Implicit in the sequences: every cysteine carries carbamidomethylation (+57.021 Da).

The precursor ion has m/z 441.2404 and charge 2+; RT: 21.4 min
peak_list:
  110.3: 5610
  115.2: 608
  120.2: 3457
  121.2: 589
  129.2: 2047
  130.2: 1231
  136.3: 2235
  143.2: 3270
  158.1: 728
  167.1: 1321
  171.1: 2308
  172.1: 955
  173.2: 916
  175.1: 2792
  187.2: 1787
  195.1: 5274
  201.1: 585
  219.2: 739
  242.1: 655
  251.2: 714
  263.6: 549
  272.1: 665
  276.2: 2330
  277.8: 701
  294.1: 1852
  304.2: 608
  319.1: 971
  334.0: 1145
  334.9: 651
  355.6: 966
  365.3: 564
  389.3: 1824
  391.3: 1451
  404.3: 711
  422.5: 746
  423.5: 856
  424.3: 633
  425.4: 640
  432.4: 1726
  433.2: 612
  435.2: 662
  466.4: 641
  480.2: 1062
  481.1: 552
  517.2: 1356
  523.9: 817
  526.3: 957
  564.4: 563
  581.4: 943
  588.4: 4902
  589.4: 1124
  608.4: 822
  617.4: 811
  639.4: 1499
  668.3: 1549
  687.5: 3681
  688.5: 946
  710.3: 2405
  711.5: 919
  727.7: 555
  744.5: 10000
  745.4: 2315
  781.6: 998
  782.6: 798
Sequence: HGVAGWVR (99%)
Modifications: none
Formula: C40H60N14O9
Error: -0.6 ppm
Bond coverage: 6 of 7
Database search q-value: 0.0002
Observed mass: 880.466 Da
What each peak is:
744.5  y7
195.1  b2
588.4  y5
687.5  y6
175.1  y1
276.2  b3-18
745.4  y7 iso1
294.1  b3
432.4  precursor-18(2+)
517.2  y4
167.1  a2
589.4  y5 iso1
688.5  y6 iso1
608.4  b6
158.1  y1-17
404.3  b5-18
365.3  b4

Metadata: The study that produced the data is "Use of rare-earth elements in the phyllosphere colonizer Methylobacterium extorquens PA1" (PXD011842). Biological source: Methylorubrum extorquens PA1. The sample: strain: PA1; material: bacterial cells. The peptides result from digestion with trypsin. The mass spectrometer used was Orbitrap Fusion, with HCD as the fragmentation method. Fragment m/z values are accurate only to about 0.5.